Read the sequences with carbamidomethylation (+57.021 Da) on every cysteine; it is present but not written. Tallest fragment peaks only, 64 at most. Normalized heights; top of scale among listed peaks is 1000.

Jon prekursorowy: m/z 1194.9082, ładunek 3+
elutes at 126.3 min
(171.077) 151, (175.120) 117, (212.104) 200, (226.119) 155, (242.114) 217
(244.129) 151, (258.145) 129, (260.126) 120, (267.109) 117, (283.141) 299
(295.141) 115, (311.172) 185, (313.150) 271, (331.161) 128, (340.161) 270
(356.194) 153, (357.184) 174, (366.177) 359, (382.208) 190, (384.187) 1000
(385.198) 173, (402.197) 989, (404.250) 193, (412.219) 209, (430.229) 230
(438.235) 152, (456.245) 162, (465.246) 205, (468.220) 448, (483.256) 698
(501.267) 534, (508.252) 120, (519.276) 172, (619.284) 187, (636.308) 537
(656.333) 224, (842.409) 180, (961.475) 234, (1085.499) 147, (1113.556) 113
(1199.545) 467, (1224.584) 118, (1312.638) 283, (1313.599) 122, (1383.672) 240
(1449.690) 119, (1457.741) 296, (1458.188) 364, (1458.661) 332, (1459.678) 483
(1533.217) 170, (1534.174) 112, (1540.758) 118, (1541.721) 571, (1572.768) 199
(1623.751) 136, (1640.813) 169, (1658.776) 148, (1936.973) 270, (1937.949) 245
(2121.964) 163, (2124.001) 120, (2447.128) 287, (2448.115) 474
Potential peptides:
#1 AATSAVPAPNQQPEVFCNQIFINNEWHDAVSK [0.90]
Elemental formula: C158H236N44O50S
Precursor mass error: +0.8 ppm
Bonds covered: 15 of 31
Protein match: Aldehyde dehydrogenase, mitochondrial (Aldh2, P11884)
Residues: 22-53
Observed mass: 3581.703 Da
Fragment matches: {"b(5)-18": 384.187, "b(5)": 402.197, "b(6)-18": 483.256, "y(26)^2": 1541.721, "internal-PAPNQQ": 636.308, "b(6)": 501.267, "y(12)": 1459.678, "y(20) iso1": 2448.115, "y(10)": 1199.545, "internal-PNQQ": 468.220, "internal-APN": 283.141, "y(20)": 2447.128, "y(11)": 1312.638, "b(4)-18": 313.150, "internal-PNQ": 340.161, "y(6)": 656.333, "internal-PN": 212.104, "y(13)": 1572.768, "y(4)": 404.250, "y(7)": 842.409, "y(5)": 519.276, "y(26)-17^2": 1533.217, "y(17)": 2121.964, "b(3)-18": 226.119, "internal-NQI": 356.194, "b(3)": 244.129, "y(9)": 1085.499, "internal-SAV": 258.145, "b(4)": 331.161, "b(20)": 2124.001, "internal-PAPNQ": 508.252}

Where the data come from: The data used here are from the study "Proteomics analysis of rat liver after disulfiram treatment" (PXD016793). The sample was obtained from Rattus norvegicus. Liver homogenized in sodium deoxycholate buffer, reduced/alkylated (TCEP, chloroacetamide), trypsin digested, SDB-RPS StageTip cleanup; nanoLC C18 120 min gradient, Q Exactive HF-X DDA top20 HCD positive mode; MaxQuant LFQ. Recorded for this sample: strain: Sprague-Dawley; material: liver; treatment: disulfiram; dose: 100 mg/kg body weight; medium: standard diet; time: 12 weeks. The peptides result from digestion with trypsin. Fragmentation | HCD.